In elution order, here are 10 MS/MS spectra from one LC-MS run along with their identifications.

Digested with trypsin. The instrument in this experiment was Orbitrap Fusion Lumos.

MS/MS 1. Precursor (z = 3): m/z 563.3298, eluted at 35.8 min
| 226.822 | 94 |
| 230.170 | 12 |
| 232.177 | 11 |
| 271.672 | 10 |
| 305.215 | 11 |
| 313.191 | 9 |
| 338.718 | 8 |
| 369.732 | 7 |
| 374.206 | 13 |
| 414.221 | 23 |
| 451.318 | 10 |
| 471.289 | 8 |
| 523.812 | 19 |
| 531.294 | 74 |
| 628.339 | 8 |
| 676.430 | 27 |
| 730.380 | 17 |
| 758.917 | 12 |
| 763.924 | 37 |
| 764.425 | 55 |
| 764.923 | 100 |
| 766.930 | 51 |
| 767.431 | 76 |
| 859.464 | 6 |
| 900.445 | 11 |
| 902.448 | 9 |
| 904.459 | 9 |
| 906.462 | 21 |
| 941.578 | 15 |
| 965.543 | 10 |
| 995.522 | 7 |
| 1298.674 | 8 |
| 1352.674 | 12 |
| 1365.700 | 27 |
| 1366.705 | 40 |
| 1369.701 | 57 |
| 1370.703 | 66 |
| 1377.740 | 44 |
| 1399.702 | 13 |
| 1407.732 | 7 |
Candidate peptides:
- [TMTpro]-GNDRPPAPAGK[TMTpro] (0.90)
Calculated mass: 1686.9662 Da
Mass error: +0.8 ppm
Cleavages seen: 3 of 10
Annotation:
| 226.822 | 94 | ?
| 230.170 | 12 | ?
| 232.177 | 11 | ?
| 271.672 | 10 | ?
| 305.215 | 11 | cleaved tag
| 313.191 | 9 | ?
| 338.718 | 8 | y4^2
| 369.732 | 7 | ?
| 374.206 | 13 | b4^2
| 414.221 | 23 | b5-NH3^2
| 451.318 | 10 | y1
| 471.289 | 8 | y7^2
| 523.812 | 19 | ?
| 531.294 | 74 | ?
| 628.339 | 8 | ?
| 676.430 | 27 | y4
| 730.380 | 17 | b4-NH3
| 758.917 | 12 | ?
| 763.924 | 37 | ?
| 764.425 | 55 | ?
| 764.923 | 100 | ?
| 766.930 | 51 | ?
| 767.431 | 76 | ?
| 859.464 | 6 | ?
| 900.445 | 11 | ?
| 902.448 | 9 | ?
| 904.459 | 9 | ?
| 906.462 | 21 | ?
| 941.578 | 15 | y7
| 965.543 | 10 | ?
| 995.522 | 7 | b7-NH3
| 1298.674 | 8 | ?
| 1352.674 | 12 | ?
| 1365.700 | 27 | ?
| 1366.705 | 40 | ?
| 1369.701 | 57 | ?
| 1370.703 | 66 | ?
| 1377.740 | 44 | ?
| 1399.702 | 13 | ?
| 1407.732 | 7 | ?

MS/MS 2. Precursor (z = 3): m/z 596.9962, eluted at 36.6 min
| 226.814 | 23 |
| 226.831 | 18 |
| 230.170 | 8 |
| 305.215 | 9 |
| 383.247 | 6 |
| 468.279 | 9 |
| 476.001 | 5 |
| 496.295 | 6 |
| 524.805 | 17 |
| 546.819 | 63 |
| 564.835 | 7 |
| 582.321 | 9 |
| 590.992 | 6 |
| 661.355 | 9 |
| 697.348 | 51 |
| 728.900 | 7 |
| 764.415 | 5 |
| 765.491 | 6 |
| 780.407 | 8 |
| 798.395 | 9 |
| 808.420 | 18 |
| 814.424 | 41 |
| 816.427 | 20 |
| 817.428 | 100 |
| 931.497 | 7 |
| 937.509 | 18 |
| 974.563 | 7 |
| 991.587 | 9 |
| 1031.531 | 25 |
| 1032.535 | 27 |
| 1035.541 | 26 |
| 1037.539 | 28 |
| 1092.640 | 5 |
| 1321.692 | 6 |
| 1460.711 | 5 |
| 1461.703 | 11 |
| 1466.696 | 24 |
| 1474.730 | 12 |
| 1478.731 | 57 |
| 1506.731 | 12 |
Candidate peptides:
- [TMTpro]-YNDTPEK[TMTpro]ASR (0.99)
Calculated mass: 1787.9663 Da
Mass error: +0.3 ppm
Cleavages seen: 7 of 9
Annotation:
| 226.814 | 23 | ?
| 226.831 | 18 | ?
| 230.170 | 8 | ?
| 305.215 | 9 | cleaved tag
| 383.247 | 6 | y4^2
| 468.279 | 9 | b1
| 476.001 | 5 | ?
| 496.295 | 6 | y6^2
| 524.805 | 17 | ?
| 546.819 | 63 | y7^2
| 564.835 | 7 | ?
| 582.321 | 9 | b2
| 590.992 | 6 | parent-H2O^3
| 661.355 | 9 | y9^2
| 697.348 | 51 | b3
| 728.900 | 7 | b7^2
| 764.415 | 5 | b8^2
| 765.491 | 6 | y4
| 780.407 | 8 | ?
| 798.395 | 9 | b4
| 808.420 | 18 | ?
| 814.424 | 41 | ?
| 816.427 | 20 | ?
| 817.428 | 100 | ?
| 931.497 | 7 | ?
| 937.509 | 18 | ?
| 974.563 | 7 | y6-NH3
| 991.587 | 9 | y6
| 1031.531 | 25 | ?
| 1032.535 | 27 | ?
| 1035.541 | 26 | ?
| 1037.539 | 28 | ?
| 1092.640 | 5 | y7
| 1321.692 | 6 | y9
| 1460.711 | 5 | ?
| 1461.703 | 11 | ?
| 1466.696 | 24 | ?
| 1474.730 | 12 | ?
| 1478.731 | 57 | ?
| 1506.731 | 12 | ?

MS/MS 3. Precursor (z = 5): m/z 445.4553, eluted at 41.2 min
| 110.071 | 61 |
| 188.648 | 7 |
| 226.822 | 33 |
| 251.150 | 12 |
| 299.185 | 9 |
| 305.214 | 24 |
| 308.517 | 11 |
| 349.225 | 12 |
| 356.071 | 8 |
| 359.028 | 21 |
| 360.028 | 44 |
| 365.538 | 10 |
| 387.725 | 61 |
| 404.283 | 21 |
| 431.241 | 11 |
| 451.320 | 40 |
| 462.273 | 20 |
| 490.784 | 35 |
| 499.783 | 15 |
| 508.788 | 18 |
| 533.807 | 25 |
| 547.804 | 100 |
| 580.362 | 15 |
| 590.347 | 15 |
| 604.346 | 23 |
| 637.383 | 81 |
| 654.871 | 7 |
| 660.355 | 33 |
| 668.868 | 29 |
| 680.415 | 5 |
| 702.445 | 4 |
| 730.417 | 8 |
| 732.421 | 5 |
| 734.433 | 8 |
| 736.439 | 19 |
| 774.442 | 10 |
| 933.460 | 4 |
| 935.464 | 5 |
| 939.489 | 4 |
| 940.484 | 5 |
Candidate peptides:
- [TMTpro]-VHRPEGNLEIHGEK[TMTpro] (0.99)
Calculated mass: 2222.2417 Da
Mass error: -0.7 ppm
Cleavages seen: 11 of 13
Annotation:
| 110.071 | 61 | Imm-H
| 188.648 | 7 | ?
| 226.822 | 33 | ?
| 251.150 | 12 | internal-IH
| 299.185 | 9 | ?
| 305.214 | 24 | cleaved tag
| 308.517 | 11 | b5^3
| 349.225 | 12 | b3^2
| 356.071 | 8 | ?
| 359.028 | 21 | ?
| 360.028 | 44 | ?
| 365.538 | 10 | b7^3
| 387.725 | 61 | y4^2
| 404.283 | 21 | b1
| 431.241 | 11 | ?
| 451.320 | 40 | y1
| 462.273 | 20 | b5^2
| 490.784 | 35 | b6^2
| 499.783 | 15 | y6-H2O^2
| 508.788 | 18 | y6^2
| 533.807 | 25 | ?
| 547.804 | 100 | b7^2
| 580.362 | 15 | y2
| 590.347 | 15 | ?
| 604.346 | 23 | b8^2
| 637.383 | 81 | y3
| 654.871 | 7 | ?
| 660.355 | 33 | b9-NH3^2
| 668.868 | 29 | b9^2
| 680.415 | 5 | b3-NH3
| 702.445 | 4 | ?
| 730.417 | 8 | ?
| 732.421 | 5 | ?
| 734.433 | 8 | ?
| 736.439 | 19 | ?
| 774.442 | 10 | y4
| 933.460 | 4 | ?
| 935.464 | 5 | ?
| 939.489 | 4 | ?
| 940.484 | 5 | ?

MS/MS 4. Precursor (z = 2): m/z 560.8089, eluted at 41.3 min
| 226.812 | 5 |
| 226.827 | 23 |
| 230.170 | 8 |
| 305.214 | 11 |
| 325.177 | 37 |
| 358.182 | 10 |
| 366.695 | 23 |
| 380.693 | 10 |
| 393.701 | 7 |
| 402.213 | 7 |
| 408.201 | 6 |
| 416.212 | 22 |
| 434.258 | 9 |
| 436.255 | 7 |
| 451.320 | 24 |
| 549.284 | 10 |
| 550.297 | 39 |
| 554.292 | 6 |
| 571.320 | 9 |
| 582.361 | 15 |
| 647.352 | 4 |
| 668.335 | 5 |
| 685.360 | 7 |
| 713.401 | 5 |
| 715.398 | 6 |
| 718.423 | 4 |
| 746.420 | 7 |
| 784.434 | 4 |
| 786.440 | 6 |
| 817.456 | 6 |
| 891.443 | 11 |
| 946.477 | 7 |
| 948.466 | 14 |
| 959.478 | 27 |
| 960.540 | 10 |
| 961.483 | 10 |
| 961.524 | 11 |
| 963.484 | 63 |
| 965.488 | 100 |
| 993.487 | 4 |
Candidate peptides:
- [TMTpro]-MNPVAER (0.90)
Calculated mass: 1119.6031 Da
Mass error: +0.1 ppm
Cleavages seen: 5 of 6
Annotation:
| 226.812 | 5 | ?
| 226.827 | 23 | ?
| 230.170 | 8 | ?
| 305.214 | 11 | cleaved tag
| 325.177 | 37 | ?
| 358.182 | 10 | ?
| 366.695 | 23 | ?
| 380.693 | 10 | ?
| 393.701 | 7 | ?
| 402.213 | 7 | ?
| 408.201 | 6 | ?
| 416.212 | 22 | ?
| 434.258 | 9 | ?
| 436.255 | 7 | b1
| 451.320 | 24 | ?
| 549.284 | 10 | ?
| 550.297 | 39 | b2
| 554.292 | 6 | y5-NH3
| 571.320 | 9 | y5
| 582.361 | 15 | ?
| 647.352 | 4 | b3
| 668.335 | 5 | y6-NH3
| 685.360 | 7 | y6
| 713.401 | 5 | ?
| 715.398 | 6 | ?
| 718.423 | 4 | a4
| 746.420 | 7 | b4
| 784.434 | 4 | ?
| 786.440 | 6 | ?
| 817.456 | 6 | b5
| 891.443 | 11 | ?
| 946.477 | 7 | ?
| 948.466 | 14 | ?
| 959.478 | 27 | ?
| 960.540 | 10 | ?
| 961.483 | 10 | ?
| 961.524 | 11 | ?
| 963.484 | 63 | ?
| 965.488 | 100 | ?
| 993.487 | 4 | ?

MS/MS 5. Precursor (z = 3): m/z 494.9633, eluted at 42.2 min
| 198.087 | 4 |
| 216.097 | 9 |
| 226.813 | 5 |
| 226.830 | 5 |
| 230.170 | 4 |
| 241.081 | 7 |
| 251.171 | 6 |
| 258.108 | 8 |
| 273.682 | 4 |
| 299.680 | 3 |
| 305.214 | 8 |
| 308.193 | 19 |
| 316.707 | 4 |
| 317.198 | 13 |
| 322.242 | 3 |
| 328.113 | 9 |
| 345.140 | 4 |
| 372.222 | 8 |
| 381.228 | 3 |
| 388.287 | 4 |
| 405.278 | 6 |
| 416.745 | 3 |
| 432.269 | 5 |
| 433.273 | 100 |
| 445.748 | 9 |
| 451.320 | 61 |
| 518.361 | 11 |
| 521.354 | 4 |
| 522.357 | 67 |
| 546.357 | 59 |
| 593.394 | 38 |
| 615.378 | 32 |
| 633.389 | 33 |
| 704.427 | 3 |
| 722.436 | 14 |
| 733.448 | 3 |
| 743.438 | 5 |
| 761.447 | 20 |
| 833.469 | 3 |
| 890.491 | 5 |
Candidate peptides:
- [TMTpro]-QISQEAAK[TMTpro] (0.99)
Calculated mass: 1481.8699 Da
Mass error: -1.2 ppm
Cleavages seen: 7 of 7
Annotation:
| 198.087 | 4 | internal-SQ-H2O
| 216.097 | 9 | internal-SQ
| 226.813 | 5 | ?
| 226.830 | 5 | ?
| 230.170 | 4 | ?
| 241.081 | 7 | ?
| 251.171 | 6 | ?
| 258.108 | 8 | internal-QE
| 273.682 | 4 | ?
| 299.680 | 3 | ?
| 305.214 | 8 | cleaved tag
| 308.193 | 19 | ?
| 316.707 | 4 | ?
| 317.198 | 13 | ?
| 322.242 | 3 | ?
| 328.113 | 9 | ?
| 345.140 | 4 | internal-SQE
| 372.222 | 8 | ?
| 381.228 | 3 | ?
| 388.287 | 4 | ?
| 405.278 | 6 | a1
| 416.745 | 3 | y5-H2O^2
| 432.269 | 5 | ?
| 433.273 | 100 | b1
| 445.748 | 9 | ?
| 451.320 | 61 | y1
| 518.361 | 11 | a2
| 521.354 | 4 | ?
| 522.357 | 67 | y2
| 546.357 | 59 | b2
| 593.394 | 38 | y3
| 615.378 | 32 | b3-H2O
| 633.389 | 33 | b3
| 704.427 | 3 | y4-H2O
| 722.436 | 14 | y4
| 733.448 | 3 | a4
| 743.438 | 5 | b4-H2O
| 761.447 | 20 | b4
| 833.469 | 3 | y5-NH3
| 890.491 | 5 | b5

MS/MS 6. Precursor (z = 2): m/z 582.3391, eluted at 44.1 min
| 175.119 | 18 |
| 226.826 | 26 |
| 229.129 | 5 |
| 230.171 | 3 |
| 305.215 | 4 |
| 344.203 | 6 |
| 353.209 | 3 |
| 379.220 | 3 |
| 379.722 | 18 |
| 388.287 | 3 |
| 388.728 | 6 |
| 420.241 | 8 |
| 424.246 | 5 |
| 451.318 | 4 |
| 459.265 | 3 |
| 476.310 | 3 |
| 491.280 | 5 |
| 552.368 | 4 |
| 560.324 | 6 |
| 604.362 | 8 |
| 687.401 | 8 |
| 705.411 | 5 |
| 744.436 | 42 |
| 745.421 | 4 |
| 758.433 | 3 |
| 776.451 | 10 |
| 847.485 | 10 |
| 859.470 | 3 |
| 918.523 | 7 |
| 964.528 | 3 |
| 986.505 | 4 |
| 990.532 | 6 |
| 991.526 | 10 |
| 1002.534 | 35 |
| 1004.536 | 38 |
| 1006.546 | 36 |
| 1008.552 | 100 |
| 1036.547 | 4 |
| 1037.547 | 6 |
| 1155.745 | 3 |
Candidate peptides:
- [TMTpro]-DALTAAAAR (0.99)
Calculated mass: 1162.6631 Da
Mass error: +0.5 ppm
Cleavages seen: 8 of 8
Annotation:
| 175.119 | 18 | y1
| 226.826 | 26 | ?
| 229.129 | 5 | y2-NH3
| 230.171 | 3 | ?
| 305.215 | 4 | cleaved tag
| 344.203 | 6 | ?
| 353.209 | 3 | ?
| 379.220 | 3 | ?
| 379.722 | 18 | ?
| 388.287 | 3 | ?
| 388.728 | 6 | ?
| 420.241 | 8 | b1
| 424.246 | 5 | ?
| 451.318 | 4 | ?
| 459.265 | 3 | y5
| 476.310 | 3 | ?
| 491.280 | 5 | b2
| 552.368 | 4 | ?
| 560.324 | 6 | ?
| 604.362 | 8 | b3
| 687.401 | 8 | b4-H2O
| 705.411 | 5 | b4
| 744.436 | 42 | y8
| 745.421 | 4 | ?
| 758.433 | 3 | b5-H2O
| 776.451 | 10 | b5
| 847.485 | 10 | b6
| 859.470 | 3 | ?
| 918.523 | 7 | b7
| 964.528 | 3 | ?
| 986.505 | 4 | ?
| 990.532 | 6 | ?
| 991.526 | 10 | ?
| 1002.534 | 35 | ?
| 1004.536 | 38 | ?
| 1006.546 | 36 | ?
| 1008.552 | 100 | ?
| 1036.547 | 4 | ?
| 1037.547 | 6 | ?
| 1155.745 | 3 | ?

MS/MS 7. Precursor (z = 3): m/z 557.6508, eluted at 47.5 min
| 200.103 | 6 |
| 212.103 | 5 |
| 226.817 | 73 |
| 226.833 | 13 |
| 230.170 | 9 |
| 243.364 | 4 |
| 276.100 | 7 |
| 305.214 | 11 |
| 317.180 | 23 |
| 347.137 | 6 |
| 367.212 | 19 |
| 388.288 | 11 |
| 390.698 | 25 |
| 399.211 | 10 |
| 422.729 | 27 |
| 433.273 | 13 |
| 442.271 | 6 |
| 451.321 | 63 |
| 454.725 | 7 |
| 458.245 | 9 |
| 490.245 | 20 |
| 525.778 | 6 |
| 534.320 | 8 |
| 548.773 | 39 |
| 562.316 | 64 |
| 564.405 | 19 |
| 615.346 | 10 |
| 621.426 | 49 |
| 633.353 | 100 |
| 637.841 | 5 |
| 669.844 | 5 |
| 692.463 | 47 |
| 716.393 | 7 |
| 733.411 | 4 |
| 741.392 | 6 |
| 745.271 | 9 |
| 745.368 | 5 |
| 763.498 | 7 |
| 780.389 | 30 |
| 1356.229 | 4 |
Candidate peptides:
- [TMTpro]-GAEAM[Oxidation]QAAGLK[TMTpro] (0.99)
Calculated mass: 1669.9318 Da
Mass error: -0.8 ppm
Cleavages seen: 9 of 10
Annotation:
| 200.103 | 6 | internal-QA
| 212.103 | 5 | ?
| 226.817 | 73 | ?
| 226.833 | 13 | ?
| 230.170 | 9 | ?
| 243.364 | 4 | ?
| 276.100 | 7 | internal-M[Oxidation]Q
| 305.214 | 11 | cleaved tag
| 317.180 | 23 | ?
| 347.137 | 6 | internal-AM[Oxidation]Q
| 367.212 | 19 | ?
| 388.288 | 11 | ?
| 390.698 | 25 | ?
| 399.211 | 10 | ?
| 422.729 | 27 | ?
| 433.273 | 13 | b2
| 442.271 | 6 | ?
| 451.321 | 63 | y1
| 454.725 | 7 | ?
| 458.245 | 9 | ?
| 490.245 | 20 | ?
| 525.778 | 6 | ?
| 534.320 | 8 | a3
| 548.773 | 39 | ?
| 562.316 | 64 | b3
| 564.405 | 19 | y2
| 615.346 | 10 | b4-H2O
| 621.426 | 49 | y3
| 633.353 | 100 | b4
| 637.841 | 5 | ?
| 669.844 | 5 | ?
| 692.463 | 47 | y4
| 716.393 | 7 | b5-CH4SO
| 733.411 | 4 | ?
| 741.392 | 6 | ?
| 745.271 | 9 | ?
| 745.368 | 5 | ?
| 763.498 | 7 | y5
| 780.389 | 30 | b5
| 1356.229 | 4 | ?

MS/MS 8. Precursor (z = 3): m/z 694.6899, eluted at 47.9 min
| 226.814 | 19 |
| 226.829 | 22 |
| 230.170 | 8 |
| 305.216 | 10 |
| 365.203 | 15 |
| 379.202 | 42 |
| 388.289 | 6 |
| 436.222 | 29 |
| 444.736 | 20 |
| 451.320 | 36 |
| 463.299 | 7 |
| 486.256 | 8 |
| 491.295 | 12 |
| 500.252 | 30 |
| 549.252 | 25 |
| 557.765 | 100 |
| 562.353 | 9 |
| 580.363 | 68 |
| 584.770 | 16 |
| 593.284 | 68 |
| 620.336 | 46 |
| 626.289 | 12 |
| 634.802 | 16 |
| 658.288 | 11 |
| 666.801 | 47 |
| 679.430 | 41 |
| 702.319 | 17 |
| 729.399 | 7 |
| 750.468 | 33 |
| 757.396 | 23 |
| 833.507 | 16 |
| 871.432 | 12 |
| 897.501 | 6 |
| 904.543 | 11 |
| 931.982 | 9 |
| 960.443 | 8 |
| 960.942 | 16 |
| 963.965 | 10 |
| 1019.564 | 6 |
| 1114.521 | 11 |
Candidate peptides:
- [TMTpro]-WEHNQDAM[Oxidation]AVEK[TMTpro] (0.99)
Calculated mass: 2081.0497 Da
Mass error: -0.9 ppm
Cleavages seen: 11 of 11
Annotation:
| 226.814 | 19 | ?
| 226.829 | 22 | ?
| 230.170 | 8 | ?
| 305.216 | 10 | cleaved tag
| 365.203 | 15 | ?
| 379.202 | 42 | b3^2
| 388.289 | 6 | ?
| 436.222 | 29 | b4^2
| 444.736 | 20 | ?
| 451.320 | 36 | y1
| 463.299 | 7 | a1
| 486.256 | 8 | ?
| 491.295 | 12 | b1
| 500.252 | 30 | b5^2
| 549.252 | 25 | b6-NH3^2
| 557.765 | 100 | b6^2
| 562.353 | 9 | y2-H2O
| 580.363 | 68 | y2
| 584.770 | 16 | b7-NH3^2
| 593.284 | 68 | b7^2
| 620.336 | 46 | b2
| 626.289 | 12 | ?
| 634.802 | 16 | ?
| 658.288 | 11 | b8-NH3^2
| 666.801 | 47 | b8^2
| 679.430 | 41 | y3
| 702.319 | 17 | b9^2
| 729.399 | 7 | a3
| 750.468 | 33 | y4
| 757.396 | 23 | b3
| 833.507 | 16 | y5-CH4SO
| 871.432 | 12 | b4
| 897.501 | 6 | y5
| 904.543 | 11 | y6-CH4SO
| 931.982 | 9 | ?
| 960.443 | 8 | ?
| 960.942 | 16 | ?
| 963.965 | 10 | ?
| 1019.564 | 6 | y7-CH4SO
| 1114.521 | 11 | b6

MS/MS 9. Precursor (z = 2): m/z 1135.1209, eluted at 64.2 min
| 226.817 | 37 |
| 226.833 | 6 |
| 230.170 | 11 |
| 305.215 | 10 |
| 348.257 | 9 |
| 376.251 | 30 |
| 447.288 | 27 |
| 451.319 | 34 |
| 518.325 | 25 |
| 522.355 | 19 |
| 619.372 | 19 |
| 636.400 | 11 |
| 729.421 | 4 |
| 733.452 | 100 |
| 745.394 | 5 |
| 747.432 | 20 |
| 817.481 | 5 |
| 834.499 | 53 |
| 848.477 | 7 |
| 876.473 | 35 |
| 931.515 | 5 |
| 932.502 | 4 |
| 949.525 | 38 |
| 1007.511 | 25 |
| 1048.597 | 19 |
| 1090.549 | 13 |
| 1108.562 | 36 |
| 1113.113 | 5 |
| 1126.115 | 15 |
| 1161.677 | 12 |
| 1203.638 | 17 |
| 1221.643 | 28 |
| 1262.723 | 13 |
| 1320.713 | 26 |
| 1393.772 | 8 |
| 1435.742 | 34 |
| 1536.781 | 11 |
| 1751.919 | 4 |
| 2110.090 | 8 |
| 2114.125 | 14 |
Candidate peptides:
- [TMTpro]-AAATQEMTLVDTPNAK[TMTpro] (0.99)
Calculated mass: 2268.2281 Da
Mass error: -0.4 ppm
Cleavages seen: 15 of 15
Annotation:
| 226.817 | 37 | ?
| 226.833 | 6 | ?
| 230.170 | 11 | ?
| 305.215 | 10 | cleaved tag
| 348.257 | 9 | a1
| 376.251 | 30 | b1
| 447.288 | 27 | b2
| 451.319 | 34 | y1
| 518.325 | 25 | b3
| 522.355 | 19 | y2
| 619.372 | 19 | b4
| 636.400 | 11 | y3
| 729.421 | 4 | b5-H2O
| 733.452 | 100 | y4
| 745.394 | 5 | ?
| 747.432 | 20 | b5
| 817.481 | 5 | ?
| 834.499 | 53 | y5
| 848.477 | 7 | a6
| 876.473 | 35 | b6
| 931.515 | 5 | y6-H2O
| 932.502 | 4 | y6-NH3
| 949.525 | 38 | y6
| 1007.511 | 25 | b7
| 1048.597 | 19 | y7
| 1090.549 | 13 | b8-H2O
| 1108.562 | 36 | b8
| 1113.113 | 5 | ?
| 1126.115 | 15 | parent-H2O^2
| 1161.677 | 12 | y8
| 1203.638 | 17 | b9-H2O
| 1221.643 | 28 | b9
| 1262.723 | 13 | y9
| 1320.713 | 26 | b10
| 1393.772 | 8 | y10
| 1435.742 | 34 | b11
| 1536.781 | 11 | b12
| 1751.919 | 4 | y13
| 2110.090 | 8 | ?
| 2114.125 | 14 | ?

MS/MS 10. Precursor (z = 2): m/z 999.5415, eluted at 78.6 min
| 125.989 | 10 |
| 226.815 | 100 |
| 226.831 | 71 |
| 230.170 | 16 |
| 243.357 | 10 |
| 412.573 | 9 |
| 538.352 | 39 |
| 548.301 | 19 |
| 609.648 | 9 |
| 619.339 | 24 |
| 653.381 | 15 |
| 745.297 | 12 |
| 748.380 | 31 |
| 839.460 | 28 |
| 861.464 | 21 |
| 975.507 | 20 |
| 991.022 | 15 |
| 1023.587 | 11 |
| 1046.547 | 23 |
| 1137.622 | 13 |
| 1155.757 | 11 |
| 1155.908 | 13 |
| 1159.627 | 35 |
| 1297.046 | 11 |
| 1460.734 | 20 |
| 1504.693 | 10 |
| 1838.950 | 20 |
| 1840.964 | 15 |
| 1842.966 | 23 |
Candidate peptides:
- [TMTpro]-NEAELNALWDSK[TMTpro] (0.99)
Calculated mass: 1997.0715 Da
Mass error: -1.5 ppm
Cleavages seen: 9 of 11
Annotation:
| 125.989 | 10 | ?
| 226.815 | 100 | ?
| 226.831 | 71 | ?
| 230.170 | 16 | ?
| 243.357 | 10 | ?
| 412.573 | 9 | ?
| 538.352 | 39 | y2
| 548.301 | 19 | b2
| 609.648 | 9 | ?
| 619.339 | 24 | b3
| 653.381 | 15 | y3
| 745.297 | 12 | ?
| 748.380 | 31 | b4
| 839.460 | 28 | y4
| 861.464 | 21 | b5
| 975.507 | 20 | b6
| 991.022 | 15 | parent-NH3^2
| 1023.587 | 11 | y6
| 1046.547 | 23 | b7
| 1137.622 | 13 | y7
| 1155.757 | 11 | ?
| 1155.908 | 13 | ?
| 1159.627 | 35 | b8
| 1297.046 | 11 | ?
| 1460.734 | 20 | b10
| 1504.693 | 10 | ?
| 1838.950 | 20 | ?
| 1840.964 | 15 | ?
| 1842.966 | 23 | ?